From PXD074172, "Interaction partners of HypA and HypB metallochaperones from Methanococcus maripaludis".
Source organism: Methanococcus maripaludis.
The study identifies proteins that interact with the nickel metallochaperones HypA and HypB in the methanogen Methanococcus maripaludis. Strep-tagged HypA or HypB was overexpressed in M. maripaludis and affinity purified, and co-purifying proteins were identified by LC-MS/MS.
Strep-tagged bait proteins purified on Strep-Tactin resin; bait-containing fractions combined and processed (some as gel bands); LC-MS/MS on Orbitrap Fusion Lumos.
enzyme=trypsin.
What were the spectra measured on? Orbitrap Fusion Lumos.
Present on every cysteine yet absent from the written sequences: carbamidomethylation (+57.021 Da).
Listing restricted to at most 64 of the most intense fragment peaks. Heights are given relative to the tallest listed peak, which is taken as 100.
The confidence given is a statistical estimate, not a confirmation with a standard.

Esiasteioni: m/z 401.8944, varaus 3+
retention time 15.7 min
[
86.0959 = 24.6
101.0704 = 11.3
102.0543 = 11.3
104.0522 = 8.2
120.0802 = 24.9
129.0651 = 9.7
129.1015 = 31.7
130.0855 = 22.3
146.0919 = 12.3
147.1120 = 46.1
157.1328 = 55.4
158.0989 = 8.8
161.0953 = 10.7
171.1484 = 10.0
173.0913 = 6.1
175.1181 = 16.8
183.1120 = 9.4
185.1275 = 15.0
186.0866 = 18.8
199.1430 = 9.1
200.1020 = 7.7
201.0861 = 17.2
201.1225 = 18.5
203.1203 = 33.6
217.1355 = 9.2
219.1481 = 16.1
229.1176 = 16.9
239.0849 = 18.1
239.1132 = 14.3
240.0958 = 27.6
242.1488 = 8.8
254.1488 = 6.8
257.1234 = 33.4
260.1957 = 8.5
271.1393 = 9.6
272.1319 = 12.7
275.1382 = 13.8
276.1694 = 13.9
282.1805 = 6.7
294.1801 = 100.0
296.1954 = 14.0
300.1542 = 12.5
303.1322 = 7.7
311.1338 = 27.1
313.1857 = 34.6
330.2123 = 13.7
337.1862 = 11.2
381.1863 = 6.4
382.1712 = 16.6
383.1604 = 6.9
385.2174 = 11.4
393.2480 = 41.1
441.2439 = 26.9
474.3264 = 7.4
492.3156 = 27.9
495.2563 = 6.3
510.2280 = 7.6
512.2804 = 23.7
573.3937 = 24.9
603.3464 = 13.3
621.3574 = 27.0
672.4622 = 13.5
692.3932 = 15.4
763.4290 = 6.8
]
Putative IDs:
* AIQQAAEVVFK	99%
Theoretical neutral mass: 1202.6659 Da
Matched intensity: 63%
Backbone bonds with an ion: 9 of 10
Residues the ladder does not order: A1-I2
Fragment ions: imm(L/I) at 86.0959; imm(Q) at 101.0704; imm(E) at 102.0543; imm(F) at 120.0802; y(1)-H2O at 129.1015; y(1)-NH3 at 130.0855; y(1) at 147.1120; a(2) at 157.1328; int(VV-CO) at 171.1484; int(AE-CO) at 173.0913; b(2) at 185.1275; int(VV) at 199.1430; int(QA) at 200.1020; int(AE) at 201.0861; int(EV-CO) at 201.1225; int(EV) at 229.1176; int(IQ) at 242.1488; int(QQ) at 257.1234; int(QAA) at 271.1393; y(2)-H2O at 276.1694; y(2) at 294.1801; int(AEV) at 300.1542; b(3) at 313.1857; y(3) at 393.2480; b(4) at 441.2439; y(4) at 492.3156; b(5)-NH3 at 495.2563; b(5) at 512.2804; y(5)-H2O at 603.3464; y(5) at 621.3574; y(6) at 692.3932; y(7) at 763.4290